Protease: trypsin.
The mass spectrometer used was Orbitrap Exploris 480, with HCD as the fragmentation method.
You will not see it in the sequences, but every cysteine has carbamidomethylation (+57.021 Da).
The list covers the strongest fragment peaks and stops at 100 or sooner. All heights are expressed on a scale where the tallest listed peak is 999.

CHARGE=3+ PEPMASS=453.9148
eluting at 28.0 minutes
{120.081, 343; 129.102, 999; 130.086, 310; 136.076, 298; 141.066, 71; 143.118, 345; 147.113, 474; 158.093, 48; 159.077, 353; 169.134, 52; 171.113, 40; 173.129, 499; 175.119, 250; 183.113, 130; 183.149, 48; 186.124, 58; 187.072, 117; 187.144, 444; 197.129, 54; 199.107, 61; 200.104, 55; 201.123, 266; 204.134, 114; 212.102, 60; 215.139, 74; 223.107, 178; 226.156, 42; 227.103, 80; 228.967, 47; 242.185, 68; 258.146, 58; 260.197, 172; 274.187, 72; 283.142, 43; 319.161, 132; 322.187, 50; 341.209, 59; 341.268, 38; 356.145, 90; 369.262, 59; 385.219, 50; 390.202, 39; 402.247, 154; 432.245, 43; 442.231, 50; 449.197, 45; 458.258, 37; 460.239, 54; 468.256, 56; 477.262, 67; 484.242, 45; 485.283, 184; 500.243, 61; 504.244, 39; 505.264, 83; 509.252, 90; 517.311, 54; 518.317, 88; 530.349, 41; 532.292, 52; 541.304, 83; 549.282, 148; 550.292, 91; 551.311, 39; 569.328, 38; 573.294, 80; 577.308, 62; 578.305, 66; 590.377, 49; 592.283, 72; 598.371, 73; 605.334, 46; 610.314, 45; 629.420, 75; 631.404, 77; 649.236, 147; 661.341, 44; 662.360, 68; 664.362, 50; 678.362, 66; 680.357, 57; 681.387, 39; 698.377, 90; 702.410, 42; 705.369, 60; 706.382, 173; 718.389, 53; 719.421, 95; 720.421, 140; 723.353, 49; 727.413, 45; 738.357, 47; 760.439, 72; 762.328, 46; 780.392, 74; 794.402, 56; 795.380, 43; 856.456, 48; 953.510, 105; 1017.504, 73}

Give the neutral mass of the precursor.
The calculation (m/z − 1.00728) × 3 returns 1358.723 Da.

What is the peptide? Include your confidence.
TLKPEELM[+15.9949]QVR, 0.99

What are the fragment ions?
175.119 is y1, 274.187 is y2, 402.247 is y3, 549.282 is y4, 662.360 is y5, 1017.504 is y8, 509.252 is y8^2+, 215.139 is b2, 569.328 is b5, 698.377 is b6, 158.093 is y1-NH3, 385.219 is y3-NH3, 485.283 is y4-CH4SO, 598.371 is y5-CH4SO, 727.413 is y6-CH4SO, 856.456 is y7-CH4SO, 953.510 is y8-CH4SO, 197.129 is b2-H2O, 680.357 is b6-H2O, 187.144 is a2

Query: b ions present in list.
b2, b5 and b6.

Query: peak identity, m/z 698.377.
Ion: b6. m/z: 698.377. Corresponds to the first 6 residues (TLKPEE), charge 1+.